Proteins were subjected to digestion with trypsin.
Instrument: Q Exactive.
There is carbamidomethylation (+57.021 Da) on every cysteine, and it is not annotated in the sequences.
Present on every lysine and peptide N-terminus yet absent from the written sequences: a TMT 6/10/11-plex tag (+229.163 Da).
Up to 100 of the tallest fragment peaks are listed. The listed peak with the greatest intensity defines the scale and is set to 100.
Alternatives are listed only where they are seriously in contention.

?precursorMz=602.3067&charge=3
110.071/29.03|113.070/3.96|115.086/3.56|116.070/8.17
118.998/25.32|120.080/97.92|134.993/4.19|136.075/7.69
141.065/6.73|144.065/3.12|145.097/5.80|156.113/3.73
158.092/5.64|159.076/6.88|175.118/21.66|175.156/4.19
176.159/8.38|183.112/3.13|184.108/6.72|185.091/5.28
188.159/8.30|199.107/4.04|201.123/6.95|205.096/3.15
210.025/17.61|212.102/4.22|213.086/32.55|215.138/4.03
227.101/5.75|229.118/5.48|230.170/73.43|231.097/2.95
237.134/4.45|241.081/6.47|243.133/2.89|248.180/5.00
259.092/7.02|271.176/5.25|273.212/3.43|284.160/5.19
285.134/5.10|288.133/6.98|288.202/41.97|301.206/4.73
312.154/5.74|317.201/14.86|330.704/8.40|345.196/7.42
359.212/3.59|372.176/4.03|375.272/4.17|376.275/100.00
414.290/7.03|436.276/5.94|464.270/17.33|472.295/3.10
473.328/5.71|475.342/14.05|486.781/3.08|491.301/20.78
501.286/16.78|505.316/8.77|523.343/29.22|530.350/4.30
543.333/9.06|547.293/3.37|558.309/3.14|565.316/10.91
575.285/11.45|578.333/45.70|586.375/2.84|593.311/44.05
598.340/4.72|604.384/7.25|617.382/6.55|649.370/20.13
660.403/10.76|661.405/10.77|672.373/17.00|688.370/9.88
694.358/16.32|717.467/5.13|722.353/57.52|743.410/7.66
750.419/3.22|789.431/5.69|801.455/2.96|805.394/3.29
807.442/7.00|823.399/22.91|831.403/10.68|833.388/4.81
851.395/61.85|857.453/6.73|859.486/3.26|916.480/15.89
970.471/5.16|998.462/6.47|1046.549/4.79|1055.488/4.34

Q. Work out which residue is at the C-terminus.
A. It is lysine (K).

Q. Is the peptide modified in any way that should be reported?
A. Negative.

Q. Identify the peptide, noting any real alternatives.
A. SFEEEFGTASDK 0.99

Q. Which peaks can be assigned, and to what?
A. 120.080: imm(F) | 141.065: int GT-H2O | 159.076: int GT | 205.096: int FG | 230.170: tag ion | 231.097: int EE-CO | 241.081: int EE-H2O | 259.092: int EE | 317.201: b1 | 376.275: y1 | 436.276: a2 | 464.270: b2 | 491.301: y2 | 565.316: a3 | 578.333: y3 | 593.311: b3 | 649.370: y4 | 694.358: a4 | 722.353: b4 | 750.419: y5 | 789.431: y6-H2O | 807.442: y6 | 823.399: a5 | 833.388: b5-H2O | 851.395: b5 | 970.471: a6 | 998.462: b6 | 1055.488: b7
Another precursor seems to contribute: ALEEANTELEVK, charge 3, m/z 602.01; its peaks: 414.290: b2 | 475.342: y2 | 543.333: b3 | 604.384: y3 | 672.373: b4 | 717.467: y4 | 743.410: b5 | 857.453: b6